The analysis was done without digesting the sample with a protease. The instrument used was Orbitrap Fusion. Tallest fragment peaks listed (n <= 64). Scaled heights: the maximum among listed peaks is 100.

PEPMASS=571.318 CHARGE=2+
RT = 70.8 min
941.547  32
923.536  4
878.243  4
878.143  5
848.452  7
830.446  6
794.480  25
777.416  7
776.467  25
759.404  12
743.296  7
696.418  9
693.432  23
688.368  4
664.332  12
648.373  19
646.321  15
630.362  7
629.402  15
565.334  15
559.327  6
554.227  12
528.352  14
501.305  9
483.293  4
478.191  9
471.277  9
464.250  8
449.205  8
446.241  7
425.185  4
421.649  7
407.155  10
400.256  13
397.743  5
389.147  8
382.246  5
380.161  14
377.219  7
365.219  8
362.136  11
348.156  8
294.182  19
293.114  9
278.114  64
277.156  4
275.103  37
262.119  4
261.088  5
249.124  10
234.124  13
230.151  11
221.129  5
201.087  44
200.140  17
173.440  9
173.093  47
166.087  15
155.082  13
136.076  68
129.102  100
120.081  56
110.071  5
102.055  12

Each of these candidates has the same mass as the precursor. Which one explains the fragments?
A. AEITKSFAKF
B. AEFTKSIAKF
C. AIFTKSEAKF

B. Matched b and y ions: 8 for A, 15 for B and 6 for C.

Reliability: 0.99
Ions assigned: 120.081 [immonium F], 173.093 [a2], 201.087 [b2], 941.547 [y8], 794.480 [y7], 776.467 [y7-H2O], 693.432 [y6], 294.182 [y2], 200.140 [AK internal], 166.087 [y1], 646.321 [b6-H2O], 565.334 [y5], 400.256 [KSIA internal], 664.332 [b6], 102.055 [immonium E], 759.404 [b7-H2O], 230.151 [TK internal], 249.124 [FT internal], 471.277 [y8²⁺], 449.205 [b4], 365.219 [y3], 464.250 [FTKS internal], 348.156 [b3], 777.416 [b7], 848.452 [b8], 377.219 [FTK internal], 830.446 [b8-H2O], 221.129 [FT-CO internal], 397.743 [y7²⁺], 277.156 [y2-NH3], 923.536 [y8-H2O]